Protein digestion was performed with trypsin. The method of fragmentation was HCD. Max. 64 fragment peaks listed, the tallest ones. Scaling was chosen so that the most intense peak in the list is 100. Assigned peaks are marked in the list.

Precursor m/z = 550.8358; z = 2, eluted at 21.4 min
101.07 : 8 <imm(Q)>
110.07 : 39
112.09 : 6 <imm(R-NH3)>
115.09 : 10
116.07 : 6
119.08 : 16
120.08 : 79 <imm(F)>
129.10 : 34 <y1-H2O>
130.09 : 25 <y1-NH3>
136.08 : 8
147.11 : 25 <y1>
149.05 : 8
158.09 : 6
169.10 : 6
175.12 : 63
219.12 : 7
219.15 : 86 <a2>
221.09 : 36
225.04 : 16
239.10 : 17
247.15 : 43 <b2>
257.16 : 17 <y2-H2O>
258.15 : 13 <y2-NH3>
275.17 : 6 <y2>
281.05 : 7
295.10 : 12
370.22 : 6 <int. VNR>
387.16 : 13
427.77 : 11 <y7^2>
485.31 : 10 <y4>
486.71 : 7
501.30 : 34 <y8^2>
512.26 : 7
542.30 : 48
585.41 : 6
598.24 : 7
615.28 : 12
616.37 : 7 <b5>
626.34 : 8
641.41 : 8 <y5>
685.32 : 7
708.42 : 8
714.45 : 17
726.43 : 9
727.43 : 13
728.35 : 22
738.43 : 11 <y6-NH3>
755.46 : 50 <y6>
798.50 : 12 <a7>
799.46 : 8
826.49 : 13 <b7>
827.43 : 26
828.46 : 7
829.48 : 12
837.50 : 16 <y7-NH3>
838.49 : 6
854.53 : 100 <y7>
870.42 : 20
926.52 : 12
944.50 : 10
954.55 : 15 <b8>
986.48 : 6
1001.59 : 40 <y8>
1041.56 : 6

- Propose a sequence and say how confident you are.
  VFVNRPLQK
Estimated confidence: 0.99